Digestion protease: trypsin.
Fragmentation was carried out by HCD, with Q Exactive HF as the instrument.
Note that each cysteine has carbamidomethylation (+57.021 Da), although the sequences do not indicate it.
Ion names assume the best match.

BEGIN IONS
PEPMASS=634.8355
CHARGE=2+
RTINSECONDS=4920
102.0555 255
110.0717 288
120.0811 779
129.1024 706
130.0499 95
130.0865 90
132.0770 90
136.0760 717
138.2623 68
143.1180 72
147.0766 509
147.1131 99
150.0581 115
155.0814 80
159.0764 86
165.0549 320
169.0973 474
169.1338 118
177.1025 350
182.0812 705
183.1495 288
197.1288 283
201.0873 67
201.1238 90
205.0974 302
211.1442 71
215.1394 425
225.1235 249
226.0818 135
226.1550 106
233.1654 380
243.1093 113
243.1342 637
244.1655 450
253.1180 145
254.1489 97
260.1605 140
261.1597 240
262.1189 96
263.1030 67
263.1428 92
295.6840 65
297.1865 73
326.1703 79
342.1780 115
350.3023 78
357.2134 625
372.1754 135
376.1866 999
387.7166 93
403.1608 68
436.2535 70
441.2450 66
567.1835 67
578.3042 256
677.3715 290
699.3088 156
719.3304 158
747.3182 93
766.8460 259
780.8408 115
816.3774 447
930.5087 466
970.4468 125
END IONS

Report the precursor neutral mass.
The neutral mass is 1267.656 Da, from (m/z − 1.00728) × 2.

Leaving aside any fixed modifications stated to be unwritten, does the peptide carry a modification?
No.

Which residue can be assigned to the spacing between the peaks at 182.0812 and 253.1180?
A difference of 71.0368 is observed; it matches alanine (A), residue mass 71.0371.

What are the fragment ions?
182.0812 → y(1)
253.1180 → y(2)
243.1093 → b(2)
342.1780 → b(3)
441.2450 → b(4)
578.3042 → b(5)
677.3715 → b(6)
387.7166 → b(7)++
226.0818 → b(2)-NH3
102.0555 → E immonium
110.0717 → H immonium
136.0760 → Y immonium

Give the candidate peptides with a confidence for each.
NQVVHVPLEAY
Estimated confidence: 99%

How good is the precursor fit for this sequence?
The deviation from the calculated m/z of 634.8353 is +0.3 ppm.